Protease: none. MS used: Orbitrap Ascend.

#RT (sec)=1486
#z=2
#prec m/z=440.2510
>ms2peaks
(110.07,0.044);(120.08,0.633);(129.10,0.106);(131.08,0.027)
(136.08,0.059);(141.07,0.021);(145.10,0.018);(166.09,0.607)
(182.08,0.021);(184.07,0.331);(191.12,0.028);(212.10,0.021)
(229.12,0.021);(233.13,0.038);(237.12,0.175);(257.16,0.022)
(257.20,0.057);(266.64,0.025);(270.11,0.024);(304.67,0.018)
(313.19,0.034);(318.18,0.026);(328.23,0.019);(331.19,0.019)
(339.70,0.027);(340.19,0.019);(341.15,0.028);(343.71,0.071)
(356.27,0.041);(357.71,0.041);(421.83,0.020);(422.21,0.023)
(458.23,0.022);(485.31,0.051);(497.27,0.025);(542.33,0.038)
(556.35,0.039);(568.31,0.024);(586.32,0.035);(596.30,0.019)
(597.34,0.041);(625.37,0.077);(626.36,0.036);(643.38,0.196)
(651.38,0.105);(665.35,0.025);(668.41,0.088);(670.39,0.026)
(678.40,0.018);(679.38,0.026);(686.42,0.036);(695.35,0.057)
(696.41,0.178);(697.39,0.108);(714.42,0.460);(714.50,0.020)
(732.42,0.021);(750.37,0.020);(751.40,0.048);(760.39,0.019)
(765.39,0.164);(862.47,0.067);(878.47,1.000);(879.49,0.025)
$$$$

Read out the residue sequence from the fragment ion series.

Precursor record: m/z 440.2510 | charge 2+ | neutral mass 878.487 Da.

Reading the y ions from the C-terminus, with water plus a proton (19.018) as the start:
y1 166.09: +147.07 = F
y2 237.12: +71.03 = A
y(n) 751.40: +514.28 = residues not identified by this step
Last y -> MH+ (whole peptide): 128.09 = K

b ladder from the N-terminus, baseline proton = 1.007:
b2 257.20: +256.19 = possibly K + K
b3 356.27: +99.07 = V
b4 485.31: +129.04 = E
b5 542.33: +57.02 = G
b6 643.38: +101.05 = T
b7 714.42: +71.04 = A
From: last b ion; to: whole peptide (MH+ - H2O); difference: 147.06 = F

b 257.20 plus y 751.40 differs from the neutral mass plus two protons by 128.10 = K

So the match is KKVEGTAF, and its mass works out to 878.486 Da.

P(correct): 0.99
Assignments:
- 120.08: immonium F
- 166.09: y1
- 714.42: b7
- 643.38: b6
- 696.41: b7-H2O
- 237.12: y2
- 697.39: b7-NH3
- 625.37: b6-H2O
- 257.20: b2
- 485.31: b4
- 751.40: y7
- 356.27: b3
- 357.71: b7 2+
- 542.33: b5
- 626.36: b6-NH3
- 686.42: a7
- 313.19: b6-H2O 2+
- 229.12: internal VE